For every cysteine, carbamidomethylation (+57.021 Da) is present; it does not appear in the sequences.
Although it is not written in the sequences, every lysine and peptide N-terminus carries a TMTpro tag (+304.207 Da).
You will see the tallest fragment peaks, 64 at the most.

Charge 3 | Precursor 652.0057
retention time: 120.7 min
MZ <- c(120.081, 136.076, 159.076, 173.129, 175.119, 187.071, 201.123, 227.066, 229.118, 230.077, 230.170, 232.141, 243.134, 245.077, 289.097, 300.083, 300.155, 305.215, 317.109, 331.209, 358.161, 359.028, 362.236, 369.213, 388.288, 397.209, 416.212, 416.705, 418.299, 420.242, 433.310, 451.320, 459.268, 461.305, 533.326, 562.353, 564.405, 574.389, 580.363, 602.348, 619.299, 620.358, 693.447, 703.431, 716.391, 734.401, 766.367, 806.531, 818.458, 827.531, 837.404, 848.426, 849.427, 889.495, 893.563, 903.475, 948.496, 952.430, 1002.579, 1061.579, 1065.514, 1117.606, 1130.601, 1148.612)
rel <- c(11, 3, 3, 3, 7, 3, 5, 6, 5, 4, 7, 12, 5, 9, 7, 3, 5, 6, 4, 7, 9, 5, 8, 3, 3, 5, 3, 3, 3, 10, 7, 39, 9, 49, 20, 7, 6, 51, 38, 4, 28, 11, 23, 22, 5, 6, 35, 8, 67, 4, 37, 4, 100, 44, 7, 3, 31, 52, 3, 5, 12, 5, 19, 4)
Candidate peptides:
1. GVLEDALDAFCQVGR 0.99
Calculated mass: 1952.9951 Da
Error: +0.1 ppm
Share of listed intensity explained: 57%
Protein: Solute carrier family 35 member F6 (Slc35f6, Q8VE96)
Species: Mus musculus
Stretches of unproven order: none
Labelled peaks: 175.119 -> y1; 232.141 -> y2; 331.209 -> y3; 459.268 -> y4; 619.299 -> y5; 766.367 -> y6; 837.404 -> y7; 952.430 -> y8; 1065.514 -> y9; 362.236 -> b1; 461.305 -> b2; 574.389 -> b3; 703.431 -> b4; 818.458 -> b5; 889.495 -> b6; 1002.579 -> b7; 1117.606 -> b8; 433.310 -> a2; 159.076 -> internal DA-CO; 187.071 -> internal DA; 201.123 -> internal LD-CO; 227.066 -> internal ED-H2O; 229.118 -> internal LD; 243.134 -> internal LE; 245.077 -> internal ED; 289.097 -> internal CQ; 300.155 -> internal DAL; 358.161 -> internal LED; 120.081 -> imm. F; 305.215 -> intact tag

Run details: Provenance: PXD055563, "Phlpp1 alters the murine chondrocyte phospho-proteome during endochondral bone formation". The biological source of the sample is Mus musculus. The sample: material: chondrocytes; extract: total protein (unenriched); fraction: 07. The digestion used trypsin. Measurements were performed with Orbitrap Fusion Lumos as the instrument.